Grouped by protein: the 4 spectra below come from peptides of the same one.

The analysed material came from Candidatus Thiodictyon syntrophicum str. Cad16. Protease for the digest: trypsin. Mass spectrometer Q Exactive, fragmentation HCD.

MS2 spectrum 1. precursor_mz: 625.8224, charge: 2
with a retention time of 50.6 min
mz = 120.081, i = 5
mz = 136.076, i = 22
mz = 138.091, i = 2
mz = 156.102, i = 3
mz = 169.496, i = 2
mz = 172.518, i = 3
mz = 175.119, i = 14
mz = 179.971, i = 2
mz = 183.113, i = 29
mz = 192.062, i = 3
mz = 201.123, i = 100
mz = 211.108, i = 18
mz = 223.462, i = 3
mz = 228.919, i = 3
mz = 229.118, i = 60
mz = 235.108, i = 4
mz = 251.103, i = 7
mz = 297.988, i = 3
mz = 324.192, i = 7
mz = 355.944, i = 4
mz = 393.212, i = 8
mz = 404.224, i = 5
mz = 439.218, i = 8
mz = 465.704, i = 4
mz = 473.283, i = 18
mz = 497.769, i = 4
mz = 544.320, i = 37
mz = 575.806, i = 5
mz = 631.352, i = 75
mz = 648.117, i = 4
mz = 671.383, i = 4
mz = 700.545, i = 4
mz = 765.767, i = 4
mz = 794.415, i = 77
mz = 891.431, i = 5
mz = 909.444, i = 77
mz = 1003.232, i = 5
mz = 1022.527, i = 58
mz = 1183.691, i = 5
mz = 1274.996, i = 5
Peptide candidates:
* EVLDYSAANIR (0.99)
Peaks accounted for: Y immonium (136.076); y1 (175.119); a2 (201.123); b2-H2O (211.108); b2 (229.118); internal YS (251.103); b3-H2O (324.192); b4-H2O (439.218); y4 (473.283); y5 (544.320); y6 (631.352); y7 (794.415); y8-H2O (891.431); y8 (909.444); y9 (1022.527)

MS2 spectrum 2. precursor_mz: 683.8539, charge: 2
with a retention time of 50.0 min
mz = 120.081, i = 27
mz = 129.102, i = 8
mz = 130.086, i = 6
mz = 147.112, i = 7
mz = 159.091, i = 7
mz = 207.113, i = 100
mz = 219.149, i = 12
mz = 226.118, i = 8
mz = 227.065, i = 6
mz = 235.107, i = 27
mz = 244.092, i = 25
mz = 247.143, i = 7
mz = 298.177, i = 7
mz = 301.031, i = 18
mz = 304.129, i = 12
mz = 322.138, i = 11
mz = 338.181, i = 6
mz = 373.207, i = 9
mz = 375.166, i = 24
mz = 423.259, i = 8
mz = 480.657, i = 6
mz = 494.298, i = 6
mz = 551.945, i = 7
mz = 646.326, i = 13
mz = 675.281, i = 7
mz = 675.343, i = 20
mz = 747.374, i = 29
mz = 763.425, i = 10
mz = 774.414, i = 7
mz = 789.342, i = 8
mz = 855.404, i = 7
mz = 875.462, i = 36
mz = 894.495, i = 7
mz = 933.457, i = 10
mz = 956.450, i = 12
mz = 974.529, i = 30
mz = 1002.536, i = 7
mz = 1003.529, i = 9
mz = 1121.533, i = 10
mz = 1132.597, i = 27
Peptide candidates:
* SFSAVTVHDYLK (0.99)
Peaks accounted for: F immonium (120.081); y1-H2O (129.102); y1-NH3 (130.086); y1 (147.112); a2 (207.113); b2 (235.107); b3-H2O (304.129); b3 (322.138); internal TVH (338.181); b4-H2O (375.166); y3 (423.259); y5 (675.343); y6 (774.414); y7 (875.462); y8 (974.529); y10 (1132.597)

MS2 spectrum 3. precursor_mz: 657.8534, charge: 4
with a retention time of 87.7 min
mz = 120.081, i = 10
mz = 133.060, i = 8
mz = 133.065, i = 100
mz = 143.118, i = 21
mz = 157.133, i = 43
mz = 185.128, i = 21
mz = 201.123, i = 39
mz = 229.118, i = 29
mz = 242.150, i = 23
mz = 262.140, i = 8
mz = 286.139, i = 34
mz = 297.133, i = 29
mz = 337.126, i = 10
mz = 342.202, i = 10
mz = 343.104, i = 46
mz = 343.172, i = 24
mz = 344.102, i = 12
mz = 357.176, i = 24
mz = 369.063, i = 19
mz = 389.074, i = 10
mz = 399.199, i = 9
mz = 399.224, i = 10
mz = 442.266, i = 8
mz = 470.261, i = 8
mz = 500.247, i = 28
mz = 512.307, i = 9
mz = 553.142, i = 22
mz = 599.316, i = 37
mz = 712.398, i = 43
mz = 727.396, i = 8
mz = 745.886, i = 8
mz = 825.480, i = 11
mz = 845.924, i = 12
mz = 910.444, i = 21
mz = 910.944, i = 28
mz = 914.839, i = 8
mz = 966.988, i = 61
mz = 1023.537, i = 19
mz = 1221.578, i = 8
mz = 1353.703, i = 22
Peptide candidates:
* IAGLDLLIEAEHGPDSTALLVTHDK (0.99)
Peaks accounted for: a2 (157.133); b2 (185.128); internal VT (201.123); internal LD (229.118); b3 (242.150); y2 (262.140); internal GLD (286.139); internal LDL (342.202); internal AGLD (357.176); y3 (399.199); internal GLDL (399.224); a5 (442.266); b5 (470.261); y4 (500.247); y5 (599.316); y6 (712.398); y14++ (745.886); y7 (825.480); y16++ (845.924); y17++ (910.444); y17++ isotope (910.944); y18++ (966.988); y19++ (1023.537); y13 (1353.703)

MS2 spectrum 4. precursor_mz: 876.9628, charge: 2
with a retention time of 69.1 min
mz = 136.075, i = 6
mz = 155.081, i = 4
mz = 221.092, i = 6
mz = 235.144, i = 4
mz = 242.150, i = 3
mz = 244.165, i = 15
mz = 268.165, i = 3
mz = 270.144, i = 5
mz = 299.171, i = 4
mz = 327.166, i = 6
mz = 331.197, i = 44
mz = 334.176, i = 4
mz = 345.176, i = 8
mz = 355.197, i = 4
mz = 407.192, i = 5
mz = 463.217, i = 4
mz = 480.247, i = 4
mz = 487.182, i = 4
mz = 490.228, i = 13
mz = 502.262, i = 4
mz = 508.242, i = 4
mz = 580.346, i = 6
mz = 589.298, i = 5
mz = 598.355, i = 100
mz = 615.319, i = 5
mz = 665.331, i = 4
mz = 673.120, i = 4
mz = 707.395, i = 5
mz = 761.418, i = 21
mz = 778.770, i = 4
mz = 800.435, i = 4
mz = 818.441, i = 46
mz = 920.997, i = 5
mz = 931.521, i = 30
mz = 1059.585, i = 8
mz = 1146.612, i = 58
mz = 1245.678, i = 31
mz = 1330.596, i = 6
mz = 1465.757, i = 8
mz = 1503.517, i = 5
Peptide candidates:
* SSIGYVSQLGYPGISPK (0.99)
Peaks accounted for: Y immonium (136.075); internal PG (155.081); internal GY (221.092); internal QL (242.150); y2 (244.165); internal PGI (268.165); b3-H2O (270.144); internal QLG (299.171); b4-H2O (327.166); y3 (331.197); internal IGY (334.176); b4 (345.176); internal PGIS (355.197); internal GYVS (407.192); a5 (480.247); b5-H2O (490.228); b5 (508.242); y6-H2O (580.346); b6-H2O (589.298); y6 (598.355); y7 (761.418); y8-H2O (800.435); y8 (818.441); y9 (931.521); y10 (1059.585); y11 (1146.612); y12 (1245.678); y14 (1465.757)

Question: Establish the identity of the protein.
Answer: Histidinol dehydrogenase (THSYN_12320, A0A2K8UGN8).

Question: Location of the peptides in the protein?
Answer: EVLDYSAANIR (76-86), IAGLDLLIEAEHGPDSTALLVTHDK (243-267), SFSAVTVHDYLK (372-383), SSIGYVSQLGYPGISPK (385-401).

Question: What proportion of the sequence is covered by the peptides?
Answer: 65 of its 423 residues (15%).